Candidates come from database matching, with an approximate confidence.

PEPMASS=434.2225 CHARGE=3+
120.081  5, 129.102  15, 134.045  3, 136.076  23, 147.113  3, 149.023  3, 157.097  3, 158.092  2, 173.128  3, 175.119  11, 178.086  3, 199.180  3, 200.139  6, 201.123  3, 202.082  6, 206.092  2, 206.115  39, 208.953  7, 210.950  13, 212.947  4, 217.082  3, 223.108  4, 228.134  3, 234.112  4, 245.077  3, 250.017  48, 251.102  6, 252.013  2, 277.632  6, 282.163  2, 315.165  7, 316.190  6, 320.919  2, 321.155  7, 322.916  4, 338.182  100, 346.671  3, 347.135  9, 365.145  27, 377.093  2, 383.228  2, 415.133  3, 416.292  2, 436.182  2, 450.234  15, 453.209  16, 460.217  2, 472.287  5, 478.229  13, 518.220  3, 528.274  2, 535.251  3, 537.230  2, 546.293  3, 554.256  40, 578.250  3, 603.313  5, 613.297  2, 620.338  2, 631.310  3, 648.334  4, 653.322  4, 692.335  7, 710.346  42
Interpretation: YSNLIGVTDYR
P(correct): 70%
Other candidates: YSNLLGVTDYR 25%
Ion assignments, assuming the first:
m/z 129.102: internal-GV-CO
m/z 136.076: immonium Y
m/z 157.097: internal-GV
m/z 158.092: y1-NH3+
m/z 173.128: internal-VT-CO
m/z 175.119: y1+
m/z 200.139: internal-NL-CO
m/z 201.123: internal-VT
m/z 202.082: internal-SN
m/z 217.082: internal-TD
m/z 223.108: a2+
m/z 228.134: internal-NL
m/z 251.102: b2+
m/z 277.632: y4++
m/z 315.165: internal-SNL
m/z 321.155: y2-NH3+
m/z 338.182: y2+
m/z 346.671: y6-H2O++
m/z 347.135: b3-H2O+
m/z 365.145: b3+
m/z 436.182: y3-NH3+
m/z 450.234: a4+
m/z 453.209: y3+
m/z 460.217: b4-H2O+
m/z 478.229: b4+
m/z 537.230: y4-NH3+
m/z 554.256: y4+
m/z 620.338: a6+
m/z 631.310: b6-NH3+
m/z 648.334: b6+
m/z 653.322: y5+
m/z 692.335: y6-H2O+
m/z 710.346: y6+

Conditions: The digestion used trypsin. The data come from Q Exactive HF.